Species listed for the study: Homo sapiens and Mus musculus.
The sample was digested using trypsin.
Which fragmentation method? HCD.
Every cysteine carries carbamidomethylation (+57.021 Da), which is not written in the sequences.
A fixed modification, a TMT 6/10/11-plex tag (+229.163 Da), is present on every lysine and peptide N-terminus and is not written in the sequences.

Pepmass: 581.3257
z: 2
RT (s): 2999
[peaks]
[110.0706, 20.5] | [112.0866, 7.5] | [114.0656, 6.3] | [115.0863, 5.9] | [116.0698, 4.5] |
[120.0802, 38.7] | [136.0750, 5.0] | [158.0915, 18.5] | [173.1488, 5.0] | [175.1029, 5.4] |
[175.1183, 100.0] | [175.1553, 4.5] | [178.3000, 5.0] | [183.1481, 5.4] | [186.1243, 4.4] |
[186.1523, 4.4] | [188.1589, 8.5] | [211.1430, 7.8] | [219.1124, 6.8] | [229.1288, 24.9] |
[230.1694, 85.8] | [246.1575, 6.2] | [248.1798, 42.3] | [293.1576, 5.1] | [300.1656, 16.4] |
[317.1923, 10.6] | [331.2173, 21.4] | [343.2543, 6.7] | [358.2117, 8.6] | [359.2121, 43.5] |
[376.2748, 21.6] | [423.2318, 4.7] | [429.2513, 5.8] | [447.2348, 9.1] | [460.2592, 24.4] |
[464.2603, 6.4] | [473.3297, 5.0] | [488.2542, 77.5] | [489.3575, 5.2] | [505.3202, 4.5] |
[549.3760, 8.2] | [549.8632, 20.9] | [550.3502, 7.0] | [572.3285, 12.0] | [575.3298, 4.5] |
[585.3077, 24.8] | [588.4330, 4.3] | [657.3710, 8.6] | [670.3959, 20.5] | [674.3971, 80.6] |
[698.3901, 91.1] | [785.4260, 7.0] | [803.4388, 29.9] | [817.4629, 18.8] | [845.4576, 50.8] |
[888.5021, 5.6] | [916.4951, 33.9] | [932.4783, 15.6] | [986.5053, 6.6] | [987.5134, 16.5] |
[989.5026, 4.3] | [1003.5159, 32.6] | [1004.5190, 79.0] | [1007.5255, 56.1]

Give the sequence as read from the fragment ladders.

For the precursor at m/z 581.3257 in charge state 2+, the neutral mass is 1160.637 Da.

y ladder (C-terminus first), start = water + proton (19.018):
y1 175.1183: +156.1005 = R
y2 246.1575: +71.0392 = A
y3 317.1923: +71.0348 = A
y4 464.2603: +147.0680 = F
y6 674.3971: +210.1368 = a gap that may be L/I + P (this step gives no order)
y7 803.4388: +129.0417 = E
The last y ion falls 358.21 short of MH+, which corresponds to E with the terminal +229.16

b series, N-terminal end first, starting from the mass of a proton (1.007):
b1 359.2121: +358.2048 = E with the terminal +229.16
b2 488.2542: +129.0421 = E
b3 585.3077: +97.0535 = P
b4 698.3901: +113.0824 = L/I
b5 845.4576: +147.0675 = F
b6 916.4951: +71.0375 = A
Between the last b ion and the whole peptide (MH+ - H2O): 227.14 = a gap that may be A + R, or L/I + N, or Q + V (this step gives no order)

Match: EEPLFAAR, calculated mass 1160.639 Da. The mass differences alone cannot distinguish L from I.

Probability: 99%
Annotated peaks: 112.09 R-NH3 immonium; 120.08 F immonium; 158.09 y1-NH3; 175.12 y1; 183.15 internal PL-CO; 211.14 internal PL; 219.11 internal FA; 229.13 y2-NH3; 230.17 cleaved tag; 246.16 y2; 300.17 y3-NH3; 317.19 y3; 331.22 a1; 358.21 internal PLF; 359.21 b1; 429.25 internal PLFA; 447.23 y4-NH3; 460.26 a2; 464.26 y4; 488.25 b2; 585.31 b3; 657.37 y6-NH3; 670.40 a4; 674.40 y6; 698.39 b4; 785.43 y7-H2O; 803.44 y7; 817.46 a5; 845.46 b5; 888.50 a6; 916.50 b6